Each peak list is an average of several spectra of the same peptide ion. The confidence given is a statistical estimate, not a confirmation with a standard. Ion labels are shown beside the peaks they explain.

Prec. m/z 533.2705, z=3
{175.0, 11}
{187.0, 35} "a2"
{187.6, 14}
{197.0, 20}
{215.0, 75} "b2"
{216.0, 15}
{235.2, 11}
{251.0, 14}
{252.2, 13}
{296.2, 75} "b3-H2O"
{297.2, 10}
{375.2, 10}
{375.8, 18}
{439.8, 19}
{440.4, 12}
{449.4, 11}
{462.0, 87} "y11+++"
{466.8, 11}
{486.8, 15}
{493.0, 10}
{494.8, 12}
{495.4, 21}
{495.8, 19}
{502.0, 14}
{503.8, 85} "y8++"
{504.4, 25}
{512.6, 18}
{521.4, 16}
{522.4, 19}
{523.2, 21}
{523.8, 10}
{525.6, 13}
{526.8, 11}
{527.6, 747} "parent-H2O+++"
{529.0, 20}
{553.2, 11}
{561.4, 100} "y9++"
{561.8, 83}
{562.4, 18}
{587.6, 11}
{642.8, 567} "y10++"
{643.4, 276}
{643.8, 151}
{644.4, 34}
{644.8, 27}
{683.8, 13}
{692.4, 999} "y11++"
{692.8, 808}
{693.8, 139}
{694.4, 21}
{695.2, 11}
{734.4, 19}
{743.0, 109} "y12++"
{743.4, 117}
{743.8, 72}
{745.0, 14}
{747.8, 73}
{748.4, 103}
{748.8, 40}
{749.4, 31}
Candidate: LTVYDQENFQGKR
Confidence in the match: very high
Mods: none; Elemental formula: C70H108N20O23; Calculated monoisotopic mass: 1596.7896 Da; Bonds covered: 5 of 12

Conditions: The sample derives from Danio rerio. Fragmentation used: CID. Expect fragment mass errors of up to 0.5 m/z.